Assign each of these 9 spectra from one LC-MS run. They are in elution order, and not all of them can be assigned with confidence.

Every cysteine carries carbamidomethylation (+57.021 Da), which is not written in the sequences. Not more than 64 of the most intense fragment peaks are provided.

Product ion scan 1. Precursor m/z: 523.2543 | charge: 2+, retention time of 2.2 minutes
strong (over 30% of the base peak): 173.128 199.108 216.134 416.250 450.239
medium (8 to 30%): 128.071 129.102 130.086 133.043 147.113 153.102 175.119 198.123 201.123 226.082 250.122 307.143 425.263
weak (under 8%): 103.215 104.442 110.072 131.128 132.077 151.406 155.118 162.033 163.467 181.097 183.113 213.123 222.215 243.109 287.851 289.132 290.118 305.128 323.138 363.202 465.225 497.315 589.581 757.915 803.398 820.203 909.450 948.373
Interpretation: no confident match

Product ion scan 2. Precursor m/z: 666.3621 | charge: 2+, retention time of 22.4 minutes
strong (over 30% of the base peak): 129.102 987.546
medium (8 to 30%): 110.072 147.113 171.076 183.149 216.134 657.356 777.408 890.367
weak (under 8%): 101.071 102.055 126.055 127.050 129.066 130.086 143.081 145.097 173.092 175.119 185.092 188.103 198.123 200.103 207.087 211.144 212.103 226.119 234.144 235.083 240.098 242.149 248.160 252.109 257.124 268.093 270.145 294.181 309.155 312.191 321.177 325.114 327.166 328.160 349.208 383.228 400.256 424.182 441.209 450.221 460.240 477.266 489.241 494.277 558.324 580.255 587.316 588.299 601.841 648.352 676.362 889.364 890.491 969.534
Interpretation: unidentified

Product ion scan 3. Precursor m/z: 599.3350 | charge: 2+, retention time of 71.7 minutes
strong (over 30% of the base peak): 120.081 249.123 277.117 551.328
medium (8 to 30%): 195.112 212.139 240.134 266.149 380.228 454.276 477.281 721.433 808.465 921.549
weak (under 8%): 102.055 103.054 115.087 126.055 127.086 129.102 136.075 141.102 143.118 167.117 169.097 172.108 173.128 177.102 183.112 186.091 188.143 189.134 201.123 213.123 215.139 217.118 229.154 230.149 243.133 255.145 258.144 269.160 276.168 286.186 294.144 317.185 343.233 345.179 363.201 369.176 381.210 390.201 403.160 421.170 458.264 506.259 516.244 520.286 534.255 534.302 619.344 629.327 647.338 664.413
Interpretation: unknown

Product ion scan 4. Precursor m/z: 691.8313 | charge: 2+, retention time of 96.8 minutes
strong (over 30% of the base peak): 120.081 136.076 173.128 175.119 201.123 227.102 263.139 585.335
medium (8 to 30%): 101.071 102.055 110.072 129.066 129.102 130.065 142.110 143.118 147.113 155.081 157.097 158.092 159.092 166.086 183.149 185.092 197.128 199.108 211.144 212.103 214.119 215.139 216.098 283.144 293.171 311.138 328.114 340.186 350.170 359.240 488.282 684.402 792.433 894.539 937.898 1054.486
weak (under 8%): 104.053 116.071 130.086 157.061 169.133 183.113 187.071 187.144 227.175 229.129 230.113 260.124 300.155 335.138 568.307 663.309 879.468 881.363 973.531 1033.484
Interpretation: GATVDYLEDLMR
P(correct): 0.40
Other contenders: n/a
Fragment annotation: 101.071 -> a2, 102.055 -> E immonium, 104.053 -> M immonium, 129.066 -> b2, 136.076 -> Y immonium, 158.092 -> y1-NH3, 175.119 -> y1, 212.103 -> b3-H2O, 230.113 -> b3, 663.309 -> y5, 1054.486 -> y8

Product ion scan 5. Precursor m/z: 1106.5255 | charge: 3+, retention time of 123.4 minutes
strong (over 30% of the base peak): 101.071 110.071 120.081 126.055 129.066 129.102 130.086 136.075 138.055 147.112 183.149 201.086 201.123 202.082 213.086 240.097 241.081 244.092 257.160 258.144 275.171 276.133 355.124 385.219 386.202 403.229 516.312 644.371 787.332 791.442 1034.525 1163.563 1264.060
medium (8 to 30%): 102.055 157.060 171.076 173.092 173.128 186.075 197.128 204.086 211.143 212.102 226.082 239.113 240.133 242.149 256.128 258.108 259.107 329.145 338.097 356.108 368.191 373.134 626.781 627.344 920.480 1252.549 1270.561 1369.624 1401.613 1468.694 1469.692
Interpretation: no reliable match

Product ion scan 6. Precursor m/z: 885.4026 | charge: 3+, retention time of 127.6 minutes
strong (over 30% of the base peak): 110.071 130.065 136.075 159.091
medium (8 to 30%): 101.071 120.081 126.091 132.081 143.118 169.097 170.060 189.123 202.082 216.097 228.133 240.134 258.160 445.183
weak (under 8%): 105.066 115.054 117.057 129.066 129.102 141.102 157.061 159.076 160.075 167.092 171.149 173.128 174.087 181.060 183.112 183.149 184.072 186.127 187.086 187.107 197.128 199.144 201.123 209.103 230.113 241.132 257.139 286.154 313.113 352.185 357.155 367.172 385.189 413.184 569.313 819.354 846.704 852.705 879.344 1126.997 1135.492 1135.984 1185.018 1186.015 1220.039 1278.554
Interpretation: not identified

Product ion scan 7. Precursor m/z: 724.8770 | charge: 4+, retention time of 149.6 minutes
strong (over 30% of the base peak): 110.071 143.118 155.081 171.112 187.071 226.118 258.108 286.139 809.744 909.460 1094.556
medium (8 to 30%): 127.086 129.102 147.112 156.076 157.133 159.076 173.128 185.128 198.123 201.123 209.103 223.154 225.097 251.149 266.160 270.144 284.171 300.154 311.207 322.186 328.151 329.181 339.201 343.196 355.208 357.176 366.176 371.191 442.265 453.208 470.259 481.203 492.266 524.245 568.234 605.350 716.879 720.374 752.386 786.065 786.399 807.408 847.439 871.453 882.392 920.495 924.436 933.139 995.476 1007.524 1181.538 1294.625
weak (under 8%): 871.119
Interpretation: no confident match

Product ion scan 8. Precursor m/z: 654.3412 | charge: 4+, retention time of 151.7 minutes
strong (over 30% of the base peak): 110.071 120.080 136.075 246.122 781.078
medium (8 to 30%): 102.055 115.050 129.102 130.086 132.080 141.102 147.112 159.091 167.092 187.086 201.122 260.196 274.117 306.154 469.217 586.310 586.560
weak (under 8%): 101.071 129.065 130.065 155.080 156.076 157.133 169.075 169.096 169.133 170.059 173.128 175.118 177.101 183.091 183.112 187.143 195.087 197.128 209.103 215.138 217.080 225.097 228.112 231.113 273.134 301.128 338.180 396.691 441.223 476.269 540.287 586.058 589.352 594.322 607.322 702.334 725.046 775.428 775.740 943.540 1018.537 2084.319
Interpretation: SWPAHYVSHLIGHEGPGSLLSELK
P(correct): 0.90
Other contenders: n/a
Elemental formula: C120H180N32O34 | Stretches of unproven order: S1-W2, P3-A4, Y6-H9, L10-G15, P16-L19, S21-E22
Fragment annotation: 102.055 -> E immonium, 110.071 -> H immonium, 129.102 -> y1-H2O, 130.086 -> y1-NH3, 136.075 -> Y immonium, 141.102 -> int PA-CO, 147.112 -> y1, 155.080 -> int GP, 159.091 -> W immonium, 167.092 -> int GH-CO, 169.096 -> int PA, 173.128 -> int SL-CO, 183.112 -> int SL-H2O, 195.087 -> int GH, 201.122 -> int SL, 209.103 -> int AH, 217.080 -> int SE, 225.097 -> int SH, 246.122 -> a2, 260.196 -> y2, 273.134 -> int HY-CO, 274.117 -> b2, 301.128 -> int HY, 306.154 -> int PAH, 338.180 -> int SHL, 469.217 -> int PAHY, 476.269 -> y4, 586.058 -> y22++++, 586.310 -> y22++++ iso1, 586.560 -> y22++++ iso2, 589.352 -> y5, 725.046 -> y20+++, 775.428 -> y15++, 781.078 -> y22+++, 943.540 -> y9, 1018.537 -> y19++

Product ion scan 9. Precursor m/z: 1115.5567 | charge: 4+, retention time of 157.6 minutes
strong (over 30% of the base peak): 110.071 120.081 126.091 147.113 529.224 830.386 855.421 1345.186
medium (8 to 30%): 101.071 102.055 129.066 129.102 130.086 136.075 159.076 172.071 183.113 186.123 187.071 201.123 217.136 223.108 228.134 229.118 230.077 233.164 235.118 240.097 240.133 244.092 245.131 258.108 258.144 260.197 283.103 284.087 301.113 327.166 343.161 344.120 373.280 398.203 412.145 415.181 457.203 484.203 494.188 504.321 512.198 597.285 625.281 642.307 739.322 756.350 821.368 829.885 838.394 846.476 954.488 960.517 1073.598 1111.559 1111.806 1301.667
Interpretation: no reliable match

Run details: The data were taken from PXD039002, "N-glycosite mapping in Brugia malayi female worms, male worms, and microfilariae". Species of origin: Brugia malayi. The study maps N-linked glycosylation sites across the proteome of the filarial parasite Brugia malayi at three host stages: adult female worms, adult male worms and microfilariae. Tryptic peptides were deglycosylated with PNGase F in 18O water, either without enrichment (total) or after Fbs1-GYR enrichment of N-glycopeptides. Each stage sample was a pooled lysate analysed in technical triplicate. The peptides come from proteins digested with trypsin. Mass spectrometer: Q Exactive. Fragmentation method: HCD.